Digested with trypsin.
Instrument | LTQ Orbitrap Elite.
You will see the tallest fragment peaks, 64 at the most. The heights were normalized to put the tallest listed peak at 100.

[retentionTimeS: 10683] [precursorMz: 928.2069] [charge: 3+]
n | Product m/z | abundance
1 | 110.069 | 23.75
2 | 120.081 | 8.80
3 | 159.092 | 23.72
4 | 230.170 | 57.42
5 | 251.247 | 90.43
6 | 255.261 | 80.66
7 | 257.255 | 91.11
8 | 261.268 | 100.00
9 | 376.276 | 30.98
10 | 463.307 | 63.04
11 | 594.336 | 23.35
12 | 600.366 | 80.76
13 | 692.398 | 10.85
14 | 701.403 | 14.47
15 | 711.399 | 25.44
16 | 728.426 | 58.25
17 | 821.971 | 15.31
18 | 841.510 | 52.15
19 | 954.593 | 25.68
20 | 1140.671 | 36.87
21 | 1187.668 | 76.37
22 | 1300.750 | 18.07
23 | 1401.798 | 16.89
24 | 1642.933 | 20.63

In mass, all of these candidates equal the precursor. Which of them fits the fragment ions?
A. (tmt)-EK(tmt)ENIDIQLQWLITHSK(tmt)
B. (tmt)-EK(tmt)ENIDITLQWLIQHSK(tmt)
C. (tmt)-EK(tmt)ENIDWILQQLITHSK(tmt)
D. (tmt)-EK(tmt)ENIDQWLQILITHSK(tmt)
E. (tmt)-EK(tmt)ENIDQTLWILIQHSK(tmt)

Choose B, (tmt)-EK(tmt)ENIDITLQWLIQHSK(tmt). Count the b and y ions that match: 7 for A, 14 for B, 6 for C, 6 for D and 8 for E.

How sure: 99%
Peak labels:
376.28 → y1+
463.31 → y2+
600.37 → y3+
728.43 → y4+
841.51 → y5+
954.59 → y6+
1140.67 → y7+
1187.67 → b6+
594.34 → b6++
1300.75 → b7+
1401.80 → b8+
701.40 → b8++
1642.93 → b10+
821.97 → b10++
711.40 → y4-NH3+
692.40 → b8-H2O++
110.07 → imm. H
159.09 → imm. W
230.17 → cleaved tag